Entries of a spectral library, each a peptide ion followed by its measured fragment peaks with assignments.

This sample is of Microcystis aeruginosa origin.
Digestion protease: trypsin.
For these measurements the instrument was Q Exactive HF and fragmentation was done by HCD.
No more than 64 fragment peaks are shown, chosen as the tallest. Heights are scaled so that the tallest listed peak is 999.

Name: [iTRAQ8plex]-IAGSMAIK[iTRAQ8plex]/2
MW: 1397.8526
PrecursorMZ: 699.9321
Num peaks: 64
104.053 57 imm M
112.087 49
136.076 63
139.087 166
141.093 241
141.102 152
143.100 331
143.109 77
145.100 285
145.110 223
147.109 356
149.117 134
157.097 67
158.092 91
159.104 105
160.088 326
161.111 136
162.095 79
163.098 201
163.111 106
165.118 71
166.102 102
175.119 302
188.110 73
188.151 43
201.183 999
203.184 324
205.190 219
219.193 494
221.194 209
223.201 92
233.131 50
304.227 123
305.209 347 cleaved tag
330.139 60
376.246 128
390.299 160 a1
404.278 54
415.199 56
418.174 47
418.294 681 b1
443.225 46
451.315 552 y1
460.253 49
489.331 182 b2
511.316 54
539.307 145
546.353 84 b3
564.399 122 y2
605.390 42 a4
615.375 72 b4-H2O
633.384 130 b4
635.435 78 y3
652.396 75
677.365 42
736.427 48 a5
746.407 48 b5-H2O
748.489 91
764.425 137 b5
835.462 238 b6
910.528 55 y6
948.552 86 b7
981.567 137 y7
1094.658 192
Probability correct: 99%